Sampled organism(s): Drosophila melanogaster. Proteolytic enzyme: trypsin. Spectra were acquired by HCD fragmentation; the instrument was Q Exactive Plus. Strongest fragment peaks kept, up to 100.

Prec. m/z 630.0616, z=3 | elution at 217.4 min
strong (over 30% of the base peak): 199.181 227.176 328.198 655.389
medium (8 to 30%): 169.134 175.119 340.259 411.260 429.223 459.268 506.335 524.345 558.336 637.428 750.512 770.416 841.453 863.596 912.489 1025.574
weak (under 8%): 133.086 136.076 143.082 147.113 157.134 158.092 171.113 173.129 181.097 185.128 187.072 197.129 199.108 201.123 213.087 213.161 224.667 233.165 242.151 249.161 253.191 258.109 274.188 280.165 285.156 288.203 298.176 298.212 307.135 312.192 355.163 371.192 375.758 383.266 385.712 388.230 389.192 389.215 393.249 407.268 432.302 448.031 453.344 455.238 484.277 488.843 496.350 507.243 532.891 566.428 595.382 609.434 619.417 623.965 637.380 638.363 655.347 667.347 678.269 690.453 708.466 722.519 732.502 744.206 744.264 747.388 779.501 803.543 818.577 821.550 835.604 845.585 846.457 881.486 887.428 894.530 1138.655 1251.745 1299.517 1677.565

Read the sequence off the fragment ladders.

The precursor ion at m/z 630.0616 carries charge 3+, so its neutral mass is 1887.163 Da.

y ladder from the C-terminus, baseline water + proton = 19.018:
y1 175.119: +156.101 = R
y2 274.188: +99.069 = V
y3 388.230: +114.042 = N
y4 459.268: +71.038 = A
y5 558.336: +99.068 = V
y6 655.389: +97.053 = P
y7 770.416: +115.027 = D
y8 841.453: +71.037 = A
y9 912.489: +71.036 = A
y10 1025.574: +113.085 = L/I
y11 1138.655: +113.081 = L/I
y12 1251.745: +113.090 = L/I
Difference between MH+ and the last y ion: 636.43 = an unread stretch

b series, reading in from the N-terminus, initial value a proton (1.007):
b2 227.176: +226.169 = tentatively L/I + L/I
b3 340.259: +113.083 = L/I
b(n) 637.428: +297.169 = an unread stretch
b(n) 750.512: +113.084 = L/I
b(n) 863.596: +113.084 = L/I

Partial sequence: {226.169}L{297.169}LLLAADPVANVR. L stands for leucine or isoleucine, which have the same mass.

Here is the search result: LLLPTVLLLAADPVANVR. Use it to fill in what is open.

LL accounts for the 226.169 gap (calc. 226.168).
PTV accounts for the 297.169 gap (calc. 297.169).
Peptide mass: 1887.156 Da (calculated).

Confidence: 99%
Fragment annotation: 143.082 (internal AA) | 157.134 (internal LA-CO) | 158.092 (y1-NH3+) | 169.134 (internal PV-CO) | 171.113 (internal VA) | 173.129 (internal TV-CO) | 175.119 (y1+) | 181.097 (internal PT-H2O) | 185.128 (internal LA) | 187.072 (internal AD) | 197.129 (internal PV) | 199.108 (internal PT) | 199.181 (a2+) | 201.123 (internal TV) | 213.087 (internal DP) | 213.161 (internal VL) | 227.176 (b2+) | 258.109 (internal AAD) | 274.188 (y2+) | 280.165 (internal PTV-H2O) | 285.156 (internal VAN) | 298.176 (internal PTV) | 298.212 (internal LLA) | 312.192 (internal LPT) | 328.198 (y6++) | 340.259 (b3+) | 355.163 (internal AADP) | 371.192 (internal LAAD) | 385.712 (y7++) | 388.230 (y3+) | 411.260 (internal LPTV) | 459.268 (y4+) | 524.345 (internal PTVLL) | 558.336 (y5+) | 609.434 (a6+) | 619.417 (b6-H2O+) | 637.428 (b6+) | 638.363 (y6-NH3+) | 655.389 (y6+) | 722.519 (a7+) | 732.502 (b7-H2O+) | 750.512 (b7+) | 770.416 (y7+) | 835.604 (a8+) | 841.453 (y8+) | 845.585 (b8-H2O+) | 863.596 (b8+) | 912.489 (y9+) | 1025.574 (y10+) | 1138.655 (y11+) | 1251.745 (y12+)